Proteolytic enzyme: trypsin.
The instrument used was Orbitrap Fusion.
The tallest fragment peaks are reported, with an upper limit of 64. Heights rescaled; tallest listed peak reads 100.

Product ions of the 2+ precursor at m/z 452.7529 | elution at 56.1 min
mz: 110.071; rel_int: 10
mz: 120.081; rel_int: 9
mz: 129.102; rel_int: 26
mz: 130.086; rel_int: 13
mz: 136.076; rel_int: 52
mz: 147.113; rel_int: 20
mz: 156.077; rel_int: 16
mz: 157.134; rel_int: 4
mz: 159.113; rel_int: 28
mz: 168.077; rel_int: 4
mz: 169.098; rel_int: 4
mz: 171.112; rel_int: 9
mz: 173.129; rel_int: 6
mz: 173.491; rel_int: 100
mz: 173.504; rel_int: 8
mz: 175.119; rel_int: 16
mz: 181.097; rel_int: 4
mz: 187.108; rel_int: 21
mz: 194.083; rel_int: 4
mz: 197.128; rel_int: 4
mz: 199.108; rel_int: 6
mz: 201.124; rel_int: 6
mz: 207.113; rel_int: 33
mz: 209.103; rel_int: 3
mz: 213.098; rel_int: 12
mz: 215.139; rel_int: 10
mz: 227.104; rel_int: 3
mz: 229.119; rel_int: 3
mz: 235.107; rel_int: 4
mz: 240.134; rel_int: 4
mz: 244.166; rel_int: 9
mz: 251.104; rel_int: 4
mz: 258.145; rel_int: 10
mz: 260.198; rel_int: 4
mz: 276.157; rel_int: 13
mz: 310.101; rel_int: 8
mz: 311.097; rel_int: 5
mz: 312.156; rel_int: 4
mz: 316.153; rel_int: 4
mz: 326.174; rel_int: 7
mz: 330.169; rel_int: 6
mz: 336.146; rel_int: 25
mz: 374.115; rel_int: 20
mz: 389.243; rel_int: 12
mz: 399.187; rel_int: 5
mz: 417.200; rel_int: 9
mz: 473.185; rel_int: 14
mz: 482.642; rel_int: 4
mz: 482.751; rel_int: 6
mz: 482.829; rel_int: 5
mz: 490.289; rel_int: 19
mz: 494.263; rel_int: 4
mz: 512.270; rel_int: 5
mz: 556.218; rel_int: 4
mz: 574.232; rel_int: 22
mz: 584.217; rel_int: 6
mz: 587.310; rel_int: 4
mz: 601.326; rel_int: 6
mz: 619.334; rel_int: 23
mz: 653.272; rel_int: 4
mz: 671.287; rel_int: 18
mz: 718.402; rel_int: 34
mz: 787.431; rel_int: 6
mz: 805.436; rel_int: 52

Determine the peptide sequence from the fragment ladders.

The precursor ion at m/z 452.7529 carries charge 2+, so its neutral mass is 903.491 Da.

y ladder as read from the C-terminus, with water plus a proton (19.018) as the base:
y1 147.113: +128.095 = K
y2 276.157: +129.044 = E
y3 389.243: +113.086 = L/I
y4 490.289: +101.046 = T
y5 619.334: +129.045 = E
y6 718.402: +99.068 = V
y7 805.436: +87.034 = S
From the final y ion to the full peptide (MH+): 99.06 = V

matched_peptide = VSVETLEK; calculated_mass = 903.491 Da. The mass differences alone cannot distinguish L from I.

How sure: 99%
Peaks accounted for: 147.113 (y1), 276.157 (y2), 389.243 (y3), 490.289 (y4), 619.334 (y5), 718.402 (y6), 805.436 (y7), 187.108 (b2), 129.102 (y1-H2O), 130.086 (y1-NH3), 258.145 (y2-H2O), 601.326 (y5-H2O), 787.431 (y7-H2O), 169.098 (b2-H2O), 159.113 (a2), 312.156 (internal VET-H2O), 316.153 (internal SVE), 330.169 (internal VET), 417.200 (internal SVET)